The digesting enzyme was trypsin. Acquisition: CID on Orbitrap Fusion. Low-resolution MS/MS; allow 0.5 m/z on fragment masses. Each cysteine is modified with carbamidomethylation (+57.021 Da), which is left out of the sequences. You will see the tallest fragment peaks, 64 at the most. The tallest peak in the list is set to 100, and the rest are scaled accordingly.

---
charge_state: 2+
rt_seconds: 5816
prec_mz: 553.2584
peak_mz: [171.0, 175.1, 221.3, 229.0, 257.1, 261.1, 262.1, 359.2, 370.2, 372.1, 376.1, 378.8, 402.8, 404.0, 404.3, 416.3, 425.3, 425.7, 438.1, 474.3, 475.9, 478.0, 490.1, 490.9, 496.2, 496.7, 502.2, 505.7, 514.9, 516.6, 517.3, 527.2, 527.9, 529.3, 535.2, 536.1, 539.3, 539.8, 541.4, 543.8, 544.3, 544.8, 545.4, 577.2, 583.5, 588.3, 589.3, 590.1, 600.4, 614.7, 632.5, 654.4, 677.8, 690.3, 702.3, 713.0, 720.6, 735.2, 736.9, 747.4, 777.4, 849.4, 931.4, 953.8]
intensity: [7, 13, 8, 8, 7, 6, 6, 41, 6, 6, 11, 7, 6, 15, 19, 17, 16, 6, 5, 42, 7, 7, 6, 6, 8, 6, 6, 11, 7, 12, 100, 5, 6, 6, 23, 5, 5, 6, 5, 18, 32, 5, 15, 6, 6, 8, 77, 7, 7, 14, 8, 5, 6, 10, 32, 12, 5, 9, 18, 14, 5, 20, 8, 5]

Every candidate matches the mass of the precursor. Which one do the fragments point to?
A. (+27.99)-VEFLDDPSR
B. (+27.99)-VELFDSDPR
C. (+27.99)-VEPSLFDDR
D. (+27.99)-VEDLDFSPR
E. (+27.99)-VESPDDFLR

Final answer: A, (+27.99)-VEFLDDPSR.

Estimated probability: 90%
Peak identities:
  517.3 b4
  589.3 y5
  474.3 y4
  359.2 y3
  702.3 y6
  544.3 parent-18(2+)
  849.4 y7
  404.3 b3
  416.3 y7-18(2+)
  425.3 y7(2+)
  747.4 b6
  175.1 y1
  376.1 a3
  931.4 b8
  590.1 y5 M+1
  257.1 b2
  262.1 y2